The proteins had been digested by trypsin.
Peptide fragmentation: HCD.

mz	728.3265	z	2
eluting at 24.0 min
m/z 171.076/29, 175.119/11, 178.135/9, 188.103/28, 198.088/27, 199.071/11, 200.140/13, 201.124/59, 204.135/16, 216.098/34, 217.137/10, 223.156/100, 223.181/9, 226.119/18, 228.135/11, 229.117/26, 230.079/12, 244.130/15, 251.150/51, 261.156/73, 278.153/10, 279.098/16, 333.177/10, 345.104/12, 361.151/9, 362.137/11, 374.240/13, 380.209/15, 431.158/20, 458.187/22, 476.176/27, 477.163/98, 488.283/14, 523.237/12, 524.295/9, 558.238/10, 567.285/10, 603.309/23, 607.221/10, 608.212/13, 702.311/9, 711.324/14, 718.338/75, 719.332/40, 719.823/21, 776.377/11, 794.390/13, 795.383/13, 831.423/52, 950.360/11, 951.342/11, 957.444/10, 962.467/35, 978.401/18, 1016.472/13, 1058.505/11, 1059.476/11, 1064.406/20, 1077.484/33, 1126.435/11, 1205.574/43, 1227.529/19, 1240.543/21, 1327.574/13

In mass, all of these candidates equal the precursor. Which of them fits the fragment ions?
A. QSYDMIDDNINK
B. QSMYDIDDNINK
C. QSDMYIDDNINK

A; QSYDMIDDNINK.

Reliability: confident, 99%
Peak annotations:
188.103 → a2
198.088 → b2-H2O
199.071 → b2-NH3
200.140 → int. NI-CO
201.124 → int. ID-CO
216.098 → b2
228.135 → int. NI
229.117 → int. ID
230.079 → int. DN
244.130 → y2-NH3
261.156 → y2
279.098 → int. YD
345.104 → int. DDN
361.151 → b3-H2O
362.137 → b3-NH3
374.240 → y3
458.187 → int. IDDN
476.176 → b4-H2O
477.163 → b4-NH3
488.283 → y4
603.309 → y5
607.221 → b5-H2O
718.338 → y6
831.423 → y7
950.360 → b8-H2O
951.342 → b8-NH3
962.467 → y8
1059.476 → y9-H2O
1064.406 → b9-H2O
1077.484 → y9
1240.543 → y10
1327.574 → y11